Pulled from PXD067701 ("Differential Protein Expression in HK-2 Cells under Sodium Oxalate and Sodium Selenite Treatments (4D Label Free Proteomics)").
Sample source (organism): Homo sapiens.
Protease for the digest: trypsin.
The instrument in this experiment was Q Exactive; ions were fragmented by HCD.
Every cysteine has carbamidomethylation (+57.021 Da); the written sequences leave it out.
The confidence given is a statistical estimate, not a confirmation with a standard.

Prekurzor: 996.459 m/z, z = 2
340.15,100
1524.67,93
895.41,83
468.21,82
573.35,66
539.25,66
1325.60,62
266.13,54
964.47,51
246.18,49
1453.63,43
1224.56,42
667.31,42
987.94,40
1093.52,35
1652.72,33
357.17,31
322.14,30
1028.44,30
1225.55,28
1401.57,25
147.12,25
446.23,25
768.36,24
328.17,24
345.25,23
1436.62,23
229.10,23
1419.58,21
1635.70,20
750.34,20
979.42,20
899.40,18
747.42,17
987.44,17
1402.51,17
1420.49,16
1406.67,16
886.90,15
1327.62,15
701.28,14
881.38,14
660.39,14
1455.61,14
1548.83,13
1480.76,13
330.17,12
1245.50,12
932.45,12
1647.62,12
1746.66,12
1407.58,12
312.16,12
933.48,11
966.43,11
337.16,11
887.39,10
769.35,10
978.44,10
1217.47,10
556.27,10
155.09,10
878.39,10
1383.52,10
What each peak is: 147.12 -> y1 | 246.18 -> y2 | 345.25 -> y3 | 573.35 -> y5 | 660.39 -> y6 | 747.42 -> y7 | 964.47 -> y9 | 1093.52 -> y10 | 1224.56 -> y11 | 1325.60 -> y12 | 895.41 -> y16++ | 340.15 -> b3 | 468.21 -> b4 | 539.25 -> b5 | 667.31 -> b6 | 768.36 -> b7 | 899.40 -> b8 | 1028.44 -> b9 | 1245.50 -> b11 | 1419.58 -> b13 | 886.90 -> y16-NH3++ | 322.14 -> b3-H2O | 750.34 -> b7-H2O | 881.38 -> b8-H2O | 701.28 -> b13-H2O++ | 312.16 -> a3 | 987.44 -> parent-H2O++ | 987.94 -> parent-NH3++ | 229.10 -> internal PM | 266.13 -> internal HQ | 328.17 -> internal PMV
Peptide: AMHQAQTMEGCSSPMVVK, probability 99%
PTMs: only the fixed ones | Chemical formula: C80H134N24O27S4 | Theoretical neutral mass: 1990.8733 Da | Bond coverage: 14 of 17 | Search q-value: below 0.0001 | Protein's organism: Homo sapiens | Neutral mass: 1990.903 Da